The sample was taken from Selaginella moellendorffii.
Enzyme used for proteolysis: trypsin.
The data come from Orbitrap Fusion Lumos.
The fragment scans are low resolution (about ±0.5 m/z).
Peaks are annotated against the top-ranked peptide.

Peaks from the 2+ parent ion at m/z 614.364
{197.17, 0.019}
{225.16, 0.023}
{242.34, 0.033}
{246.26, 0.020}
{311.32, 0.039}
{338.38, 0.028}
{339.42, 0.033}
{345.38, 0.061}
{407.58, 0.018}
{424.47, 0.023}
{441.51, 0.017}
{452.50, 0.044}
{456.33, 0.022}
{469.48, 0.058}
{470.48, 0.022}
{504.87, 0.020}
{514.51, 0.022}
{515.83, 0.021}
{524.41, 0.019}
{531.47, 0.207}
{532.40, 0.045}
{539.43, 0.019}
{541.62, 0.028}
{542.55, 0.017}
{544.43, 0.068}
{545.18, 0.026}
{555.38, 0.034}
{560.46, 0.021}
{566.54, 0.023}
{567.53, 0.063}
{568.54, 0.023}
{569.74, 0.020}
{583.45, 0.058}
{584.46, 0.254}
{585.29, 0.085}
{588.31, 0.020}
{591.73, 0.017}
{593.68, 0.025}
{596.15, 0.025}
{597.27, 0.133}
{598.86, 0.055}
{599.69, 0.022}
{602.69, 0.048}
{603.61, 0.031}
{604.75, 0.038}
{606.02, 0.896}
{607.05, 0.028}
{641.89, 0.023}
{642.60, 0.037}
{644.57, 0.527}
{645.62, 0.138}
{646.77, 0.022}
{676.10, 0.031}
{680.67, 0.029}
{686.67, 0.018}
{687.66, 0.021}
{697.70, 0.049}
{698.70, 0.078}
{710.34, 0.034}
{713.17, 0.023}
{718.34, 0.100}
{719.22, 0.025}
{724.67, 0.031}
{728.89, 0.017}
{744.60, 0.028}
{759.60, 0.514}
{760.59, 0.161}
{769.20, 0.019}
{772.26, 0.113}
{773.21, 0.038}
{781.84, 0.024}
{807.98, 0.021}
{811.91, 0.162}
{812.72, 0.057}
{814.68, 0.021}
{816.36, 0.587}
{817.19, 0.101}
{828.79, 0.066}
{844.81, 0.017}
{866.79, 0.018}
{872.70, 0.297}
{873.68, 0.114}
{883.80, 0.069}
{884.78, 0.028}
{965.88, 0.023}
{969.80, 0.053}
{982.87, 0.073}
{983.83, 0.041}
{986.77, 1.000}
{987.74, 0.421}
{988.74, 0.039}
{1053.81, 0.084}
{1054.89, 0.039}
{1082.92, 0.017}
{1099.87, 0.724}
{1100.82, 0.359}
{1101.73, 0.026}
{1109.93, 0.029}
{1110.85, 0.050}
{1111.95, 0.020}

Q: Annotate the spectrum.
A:
ion	m/z
y(3)+ +VAR	345.38
y(4)+ +W	531.47
y(5)+ +L	644.57
y(6)+ +D	759.60
y(7)+ +L	872.70
y(8)+ +N	986.77
y(9)+ +L	1099.87
b(2)+ +KL	242.34
b(4)+ +NL	469.48
b(5)+ +D	584.46
b(6)+ +L	697.70
b(7)+ +W	883.80
b(8)+ +V	982.87
b(9)+ +A	1053.81
y(4)-NH3+	514.51
b(3)-H2O+	338.38
b(3)-NH3+	339.42
b(4)-NH3+	452.50
b(5)-H2O+	566.54
b(5)-NH3+	567.53
b(6)-NH3+	680.67
b(4)+ isotope	470.48
y(4)+ isotope	532.40
b(5)-NH3+ isotope	568.54
b(5)+ isotope	585.29
y(5)+ isotope	645.62
y(6)+ isotope	760.59
y(7)+ isotope	873.68
b(7)+ isotope	884.78
b(8)+ isotope	983.83
y(8)+ isotope	987.74
b(9)+ isotope	1054.89
y(9)+ isotope	1100.82

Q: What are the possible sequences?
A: KLNLDLWVAR 0.99

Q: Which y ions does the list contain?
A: y3, y4, y5, y6, y7, y8 and y9.